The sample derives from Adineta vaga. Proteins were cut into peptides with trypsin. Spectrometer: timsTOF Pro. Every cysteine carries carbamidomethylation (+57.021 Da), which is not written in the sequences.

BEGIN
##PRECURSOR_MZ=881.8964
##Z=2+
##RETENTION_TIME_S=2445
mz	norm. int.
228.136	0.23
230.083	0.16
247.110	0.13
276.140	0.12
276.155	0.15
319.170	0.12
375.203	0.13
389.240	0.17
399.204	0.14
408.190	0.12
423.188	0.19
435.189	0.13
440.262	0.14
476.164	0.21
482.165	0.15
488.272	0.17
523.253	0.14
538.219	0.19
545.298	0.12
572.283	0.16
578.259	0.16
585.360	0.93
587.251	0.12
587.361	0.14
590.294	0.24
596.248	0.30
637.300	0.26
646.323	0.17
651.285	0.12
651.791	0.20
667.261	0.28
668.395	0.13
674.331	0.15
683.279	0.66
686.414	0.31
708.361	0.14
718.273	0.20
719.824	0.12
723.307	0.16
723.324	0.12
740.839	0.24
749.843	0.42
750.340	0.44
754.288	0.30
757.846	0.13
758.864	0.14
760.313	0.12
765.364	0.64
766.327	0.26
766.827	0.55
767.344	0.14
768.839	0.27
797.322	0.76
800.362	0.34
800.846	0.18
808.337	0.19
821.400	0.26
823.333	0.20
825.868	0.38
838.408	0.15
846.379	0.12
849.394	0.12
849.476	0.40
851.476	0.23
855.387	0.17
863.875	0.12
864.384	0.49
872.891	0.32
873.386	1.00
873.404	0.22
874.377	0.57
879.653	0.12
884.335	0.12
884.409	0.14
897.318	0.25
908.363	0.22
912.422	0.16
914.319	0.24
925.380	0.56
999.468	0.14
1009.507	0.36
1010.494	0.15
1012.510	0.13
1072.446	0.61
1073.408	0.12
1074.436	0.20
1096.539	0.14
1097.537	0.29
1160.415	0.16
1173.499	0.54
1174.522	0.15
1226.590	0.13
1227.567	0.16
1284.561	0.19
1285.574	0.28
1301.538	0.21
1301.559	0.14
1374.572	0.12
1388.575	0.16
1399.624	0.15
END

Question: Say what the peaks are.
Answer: 247.110 (b2-H2O), 276.155 (y2), 389.240 (y3), 423.188 (b4), 538.219 (b5), 585.360 (y5), 667.261 (b6), 668.395 (y6-H2O), 686.414 (y6), 740.839 (y13-H2O 2+), 749.843 (y13 2+), 750.340 (y13 2+ M+1), 754.288 (b7), 800.362 (y14 2+), 849.476 (y7), 872.891 (p-H2O 2+), 873.386 (p-NH3 2+), 914.319 (b8), 1009.507 (y8), 1096.539 (y9), 1160.415 (b10-H2O), 1374.572 (b12)

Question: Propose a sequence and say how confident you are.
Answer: YTTGDESCYTPVIEK, 0.99

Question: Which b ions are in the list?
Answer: b4, b5, b6, b7, b8 and b12.

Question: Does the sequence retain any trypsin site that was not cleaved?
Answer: No site was missed.

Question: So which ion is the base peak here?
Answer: Ion p-NH3 2+ is the peak at m/z 873.386: the whole peptide after loss of ammonia.

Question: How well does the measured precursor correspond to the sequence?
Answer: Theoretical m/z 881.8956; mass error +0.9 ppm.